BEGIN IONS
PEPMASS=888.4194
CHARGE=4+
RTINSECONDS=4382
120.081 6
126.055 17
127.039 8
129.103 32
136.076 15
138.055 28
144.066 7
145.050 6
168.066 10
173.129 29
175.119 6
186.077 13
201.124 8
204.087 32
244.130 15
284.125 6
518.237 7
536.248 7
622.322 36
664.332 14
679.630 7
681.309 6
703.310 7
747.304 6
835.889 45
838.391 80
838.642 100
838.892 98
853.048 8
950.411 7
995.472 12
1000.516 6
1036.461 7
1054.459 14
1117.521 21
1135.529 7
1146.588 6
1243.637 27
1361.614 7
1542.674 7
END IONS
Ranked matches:
#1 SIPGEEEGVGGVGANHAPPDDNHAPPAADKPPPEPQ: low, 60%
Marked peaks: 244.130 y2, 664.332 y6, 1146.588 y11, 1243.637 y12, 622.322 y12++, 995.472 y19++, 1117.521 y34+++, 838.391 y34++++, 201.124 b2, 1135.529 b35+++, 173.129 a2, 284.125 int PGE, 838.642 y34++++ 13C, 838.892 y34++++ 13C2

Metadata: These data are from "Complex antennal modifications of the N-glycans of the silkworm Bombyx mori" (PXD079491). Origin (species): Bombyx mori. Experimental condition: extract: HILIC glycopeptide enrichment, trypsin in-solution digest. Proteins were proteolysed with trypsin. Mass spectrometer Q Exactive HF, fragmentation HCD.